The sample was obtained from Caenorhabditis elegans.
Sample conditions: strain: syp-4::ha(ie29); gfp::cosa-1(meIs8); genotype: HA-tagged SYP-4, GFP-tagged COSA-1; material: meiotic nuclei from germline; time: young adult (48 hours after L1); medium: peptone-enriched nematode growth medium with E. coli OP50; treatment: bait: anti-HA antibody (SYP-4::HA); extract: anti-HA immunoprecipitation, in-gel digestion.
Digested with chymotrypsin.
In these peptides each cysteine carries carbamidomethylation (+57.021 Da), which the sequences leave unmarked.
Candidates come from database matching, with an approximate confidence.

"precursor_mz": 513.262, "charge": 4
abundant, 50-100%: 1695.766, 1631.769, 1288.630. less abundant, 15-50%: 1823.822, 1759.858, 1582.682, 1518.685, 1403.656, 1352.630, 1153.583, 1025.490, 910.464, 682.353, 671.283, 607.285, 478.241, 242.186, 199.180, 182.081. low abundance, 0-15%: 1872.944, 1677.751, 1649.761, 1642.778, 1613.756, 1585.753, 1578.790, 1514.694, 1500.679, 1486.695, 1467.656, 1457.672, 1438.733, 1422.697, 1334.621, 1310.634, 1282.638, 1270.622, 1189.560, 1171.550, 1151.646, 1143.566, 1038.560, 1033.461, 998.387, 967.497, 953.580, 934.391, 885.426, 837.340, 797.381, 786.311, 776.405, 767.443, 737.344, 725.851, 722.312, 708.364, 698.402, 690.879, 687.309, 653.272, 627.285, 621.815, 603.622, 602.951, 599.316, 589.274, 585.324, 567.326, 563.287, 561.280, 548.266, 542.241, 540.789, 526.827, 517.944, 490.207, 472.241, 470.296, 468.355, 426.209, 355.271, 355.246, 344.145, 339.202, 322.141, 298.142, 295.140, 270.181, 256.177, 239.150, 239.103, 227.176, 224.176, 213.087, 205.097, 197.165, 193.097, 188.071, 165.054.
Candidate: ILKIDDVRVPDDERM[Oxidation]GY
How sure: secure
PTMs: oxidation on M15
Molecular formula: C88H144N24O30S
Bonds covered: 13 of 16
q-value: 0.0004
Protein: T-complex protein 1 subunit epsilon (cct-5, P47209)
Stretches of unproven order: P10-D11, R14-M15
Marked peaks: 182.08 is y(1), 199.18 is a(2), 227.18 is b(2), 239.10 is y(2), 322.14 is y(3)-CH4SO, 344.15 is internal-IDD, 355.25 is internal-VRV, 355.27 is b(3), 468.36 is b(4), 470.30 is internal-LKID, 472.24 is internal-KIDD, 478.24 is y(4)-CH4SO, 490.21 is internal-ERM[Oxidation]G, 526.83 is b(9)++, 542.24 is y(4), 607.29 is y(5)-CH4SO, 627.29 is y(10)++, 653.27 is y(5)-H2O, 671.28 is y(5), 698.40 is b(6), 722.31 is y(6)-CH4SO, 786.31 is y(6), 837.34 is y(7)-CH4SO, 934.39 is y(8)-CH4SO, 953.58 is b(8), 998.39 is y(8), 1033.46 is y(9)-CH4SO, 1189.56 is y(10)-CH4SO, 1288.63 is y(11)-CH4SO, 1334.62 is y(11)-H2O, 1352.63 is y(11), 1403.66 is y(12)-CH4SO, 1467.66 is y(12), 1518.69 is y(13)-CH4SO, 1582.68 is y(13), 1631.77 is y(14)-CH4SO, 1677.75 is y(14)-H2O, 1695.77 is y(14), 1759.86 is y(15)-CH4SO, 1872.94 is y(16)-CH4SO